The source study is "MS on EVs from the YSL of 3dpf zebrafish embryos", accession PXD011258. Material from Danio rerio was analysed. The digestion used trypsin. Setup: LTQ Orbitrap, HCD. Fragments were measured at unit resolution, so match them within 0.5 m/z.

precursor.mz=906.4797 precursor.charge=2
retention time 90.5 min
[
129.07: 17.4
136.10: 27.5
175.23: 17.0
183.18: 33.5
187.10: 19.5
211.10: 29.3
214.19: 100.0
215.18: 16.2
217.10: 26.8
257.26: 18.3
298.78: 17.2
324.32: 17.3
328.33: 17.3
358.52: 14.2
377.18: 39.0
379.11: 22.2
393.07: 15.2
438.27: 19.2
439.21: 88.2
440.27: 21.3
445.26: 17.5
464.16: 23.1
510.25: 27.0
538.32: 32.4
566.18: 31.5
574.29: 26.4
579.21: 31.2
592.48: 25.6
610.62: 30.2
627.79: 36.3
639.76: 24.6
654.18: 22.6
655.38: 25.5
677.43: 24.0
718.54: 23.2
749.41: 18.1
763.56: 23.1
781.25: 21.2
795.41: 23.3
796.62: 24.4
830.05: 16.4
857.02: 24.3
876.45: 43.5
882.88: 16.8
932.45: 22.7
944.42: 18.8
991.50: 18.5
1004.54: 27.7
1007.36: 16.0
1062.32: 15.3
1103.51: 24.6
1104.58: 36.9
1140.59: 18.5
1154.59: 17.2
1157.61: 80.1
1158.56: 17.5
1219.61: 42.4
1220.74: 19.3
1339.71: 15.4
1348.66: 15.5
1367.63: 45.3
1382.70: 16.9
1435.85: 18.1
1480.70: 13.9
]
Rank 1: VNYSQKPDGPAPIIDVV
Confidence: almost certain
Modifications: none
Chemical formula: C82H130N20O26
Monoisotopic mass: 1810.9465 Da
Bonds covered: 11 of 16
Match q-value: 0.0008
Protein: Large ribosomal subunit protein uL15 (rpl27a, Q6P2M0)
Protein positions: 88-104
Organism: Danio rerio
Precursor neutral mass: 1810.945 Da
Explained peaks:
- b2, 214.19
- b11, 1157.61
- b13, 1367.63
- b3, 377.18
- b12^2+, 627.79
- b11^2+, 579.21
- y12^2+, 610.62
- imm. Y, 136.10
- y2, 217.10
- b5-H2O, 574.29
- b5, 592.48
- y6, 655.38
- y16^2+, 857.02
- y14^2+, 718.54
- b4, 464.16
- b8, 932.45
- b11-NH3, 1140.59
- y14, 1435.85
- b11 iso1, 1158.56
- y4, 445.26
- y13, 1348.66
- a13, 1339.71
- b14, 1480.70